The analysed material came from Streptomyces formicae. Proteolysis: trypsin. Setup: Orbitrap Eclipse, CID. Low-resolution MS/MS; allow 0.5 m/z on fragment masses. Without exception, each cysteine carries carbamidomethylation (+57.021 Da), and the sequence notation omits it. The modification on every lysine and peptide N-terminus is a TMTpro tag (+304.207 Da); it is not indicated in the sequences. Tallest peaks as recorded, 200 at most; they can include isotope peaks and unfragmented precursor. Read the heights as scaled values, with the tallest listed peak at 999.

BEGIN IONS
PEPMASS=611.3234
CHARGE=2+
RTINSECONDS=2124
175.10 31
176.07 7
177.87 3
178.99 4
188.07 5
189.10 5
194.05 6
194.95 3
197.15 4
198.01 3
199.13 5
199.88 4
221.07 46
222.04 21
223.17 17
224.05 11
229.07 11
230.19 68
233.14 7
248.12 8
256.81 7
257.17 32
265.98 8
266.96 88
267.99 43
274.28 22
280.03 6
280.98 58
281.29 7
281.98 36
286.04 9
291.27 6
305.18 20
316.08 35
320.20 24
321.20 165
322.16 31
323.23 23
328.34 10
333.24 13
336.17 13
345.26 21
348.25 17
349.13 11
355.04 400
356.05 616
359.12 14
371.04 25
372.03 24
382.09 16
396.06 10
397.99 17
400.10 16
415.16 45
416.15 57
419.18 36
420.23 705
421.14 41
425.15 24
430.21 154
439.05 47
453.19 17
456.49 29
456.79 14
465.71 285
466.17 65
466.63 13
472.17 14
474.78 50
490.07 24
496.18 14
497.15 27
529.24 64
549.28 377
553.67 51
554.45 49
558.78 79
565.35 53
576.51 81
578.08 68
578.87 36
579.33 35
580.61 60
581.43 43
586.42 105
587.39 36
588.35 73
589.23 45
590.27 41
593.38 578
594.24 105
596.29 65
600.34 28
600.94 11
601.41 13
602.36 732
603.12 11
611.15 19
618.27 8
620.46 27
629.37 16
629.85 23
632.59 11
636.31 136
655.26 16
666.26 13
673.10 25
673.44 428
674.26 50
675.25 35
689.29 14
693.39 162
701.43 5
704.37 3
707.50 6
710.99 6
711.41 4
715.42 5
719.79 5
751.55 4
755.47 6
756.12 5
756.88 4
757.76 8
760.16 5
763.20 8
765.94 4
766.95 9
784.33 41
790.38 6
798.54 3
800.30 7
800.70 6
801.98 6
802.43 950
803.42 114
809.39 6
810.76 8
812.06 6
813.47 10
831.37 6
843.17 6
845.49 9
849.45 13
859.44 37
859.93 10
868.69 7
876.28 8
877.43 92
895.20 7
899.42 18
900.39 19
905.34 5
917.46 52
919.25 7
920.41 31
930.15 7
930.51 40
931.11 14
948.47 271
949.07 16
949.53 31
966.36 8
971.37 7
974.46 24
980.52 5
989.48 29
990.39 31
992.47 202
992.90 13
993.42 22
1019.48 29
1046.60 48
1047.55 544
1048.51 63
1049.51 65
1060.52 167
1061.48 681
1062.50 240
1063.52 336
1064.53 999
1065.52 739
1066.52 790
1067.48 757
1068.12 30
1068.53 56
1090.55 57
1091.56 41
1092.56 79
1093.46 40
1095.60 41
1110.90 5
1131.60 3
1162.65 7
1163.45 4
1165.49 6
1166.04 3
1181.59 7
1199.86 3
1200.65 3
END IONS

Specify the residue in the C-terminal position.
R, arginine.

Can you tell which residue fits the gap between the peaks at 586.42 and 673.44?
For a gap of 87.02, the match is serine (S), with residue mass 87.03.

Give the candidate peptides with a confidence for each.
DESGPSAVR
Estimated confidence: 99%

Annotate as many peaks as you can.
175.10: y1
257.17: y2-17
274.28: y2
345.26: y3
420.23: b1
421.14: b1 13C
529.24: y5
549.28: b2
586.42: y6
587.39: y6 13C
602.36: parent-18^2+
636.31: b3
673.44: y7
674.26: y7 13C
693.39: b4
784.33: y8-18
802.43: y8
803.42: y8 13C
859.44: b6-18
877.43: b6
930.51: b7-18
948.47: b7
1047.55: b8
1048.51: b8 13C